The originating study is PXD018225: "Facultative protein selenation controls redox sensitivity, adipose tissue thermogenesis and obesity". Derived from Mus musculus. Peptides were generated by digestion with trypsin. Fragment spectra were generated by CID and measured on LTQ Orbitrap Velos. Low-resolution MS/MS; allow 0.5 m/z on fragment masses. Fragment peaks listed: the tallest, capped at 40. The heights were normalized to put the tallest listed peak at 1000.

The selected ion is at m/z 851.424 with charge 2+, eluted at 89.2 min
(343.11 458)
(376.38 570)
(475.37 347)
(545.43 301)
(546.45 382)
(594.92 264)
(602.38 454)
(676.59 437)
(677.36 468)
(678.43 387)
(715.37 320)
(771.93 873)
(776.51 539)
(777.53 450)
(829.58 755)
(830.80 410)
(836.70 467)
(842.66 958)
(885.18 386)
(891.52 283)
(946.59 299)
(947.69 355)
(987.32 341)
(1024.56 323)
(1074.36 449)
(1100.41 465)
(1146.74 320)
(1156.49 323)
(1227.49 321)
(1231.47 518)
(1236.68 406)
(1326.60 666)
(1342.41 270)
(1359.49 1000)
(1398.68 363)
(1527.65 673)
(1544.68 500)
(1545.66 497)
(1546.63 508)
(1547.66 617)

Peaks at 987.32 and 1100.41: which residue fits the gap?
The spacing of 113.09 matches leucine or isoleucine (L/I), whose residue mass is 113.08.

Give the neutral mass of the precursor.
First m/z − 1.00728, then × 2: 1700.833 Da.

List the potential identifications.
[+229.1629]-LQMLNC[+125.0477]C[+125.0477]IER
Est. probability: 0.99

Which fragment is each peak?
1359.49 y9; 842.66 precursor-H2O^2; 1527.65 b9; 1231.47 y8; 1100.41 y7; 343.11 b1; 602.38 b3; 1398.68 b8; 987.32 y6; 715.37 b4; 1342.41 y9-NH3